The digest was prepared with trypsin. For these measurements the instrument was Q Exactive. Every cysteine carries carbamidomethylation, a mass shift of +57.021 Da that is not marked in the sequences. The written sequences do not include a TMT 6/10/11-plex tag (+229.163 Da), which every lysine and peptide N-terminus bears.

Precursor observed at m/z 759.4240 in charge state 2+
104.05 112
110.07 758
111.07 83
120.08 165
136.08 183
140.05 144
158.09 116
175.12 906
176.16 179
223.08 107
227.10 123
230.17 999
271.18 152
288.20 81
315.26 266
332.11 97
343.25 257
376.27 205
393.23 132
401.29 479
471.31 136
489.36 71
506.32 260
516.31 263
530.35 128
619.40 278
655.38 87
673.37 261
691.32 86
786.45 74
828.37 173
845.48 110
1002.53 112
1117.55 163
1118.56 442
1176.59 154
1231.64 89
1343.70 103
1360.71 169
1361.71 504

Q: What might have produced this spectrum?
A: IQSDLTDDIIR
Probability correct: 0.99

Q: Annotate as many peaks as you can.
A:
whole tag 230.17
y1 175.12
y3 401.29
a1 315.26
y4 516.31
b4 673.37
b1 343.25
b8 1117.55
y2-NH3 271.18
b2 471.31
a3 530.35
y1-NH3 158.09
b7 1002.53
y7 845.48
int(TDD) 332.11
y2 288.20
b5 786.45

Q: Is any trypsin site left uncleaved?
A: Zero.

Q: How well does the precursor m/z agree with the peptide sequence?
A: Using the theoretical m/z of 759.4223, one obtains an error of +2.3 ppm.